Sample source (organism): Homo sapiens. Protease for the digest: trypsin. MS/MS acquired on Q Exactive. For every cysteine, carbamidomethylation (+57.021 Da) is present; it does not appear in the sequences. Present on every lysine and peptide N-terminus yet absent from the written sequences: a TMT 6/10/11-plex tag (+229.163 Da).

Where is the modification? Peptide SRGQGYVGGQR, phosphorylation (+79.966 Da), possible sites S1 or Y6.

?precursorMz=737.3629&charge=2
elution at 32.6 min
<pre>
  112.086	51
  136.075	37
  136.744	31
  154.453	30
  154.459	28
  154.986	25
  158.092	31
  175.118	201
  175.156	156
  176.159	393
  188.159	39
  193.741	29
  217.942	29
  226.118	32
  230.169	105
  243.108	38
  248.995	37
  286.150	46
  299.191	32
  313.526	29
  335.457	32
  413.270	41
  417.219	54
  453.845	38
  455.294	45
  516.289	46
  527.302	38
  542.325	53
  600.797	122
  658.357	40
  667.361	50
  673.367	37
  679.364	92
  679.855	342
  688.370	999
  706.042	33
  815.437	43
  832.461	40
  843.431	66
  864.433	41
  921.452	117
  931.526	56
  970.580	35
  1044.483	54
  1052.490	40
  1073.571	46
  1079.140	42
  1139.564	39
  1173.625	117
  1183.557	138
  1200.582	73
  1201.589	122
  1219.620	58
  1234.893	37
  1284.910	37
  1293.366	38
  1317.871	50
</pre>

Position of the modification: S1. Written out: S(ph)RGQGYVGGQR. y_8 at 864.433 and y_9 at 921.452 can be matched with the modification on S1, but not with it on Y6.

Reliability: confident
Annotation:
- imm. R-NH3, 112.086
- imm. Y, 136.075
- y_1-NH3, 158.092
- y_1, 175.118
- whole tag, 230.169
- int. GQG, 243.108
- y_2-NH3, 286.150
- y_4, 417.219
- b_2-H3PO4, 455.294
- y_5, 516.289
- prec-H3PO4++, 688.370
- y_8, 864.433
- y_9, 921.452
- b_9-H3PO4, 1073.571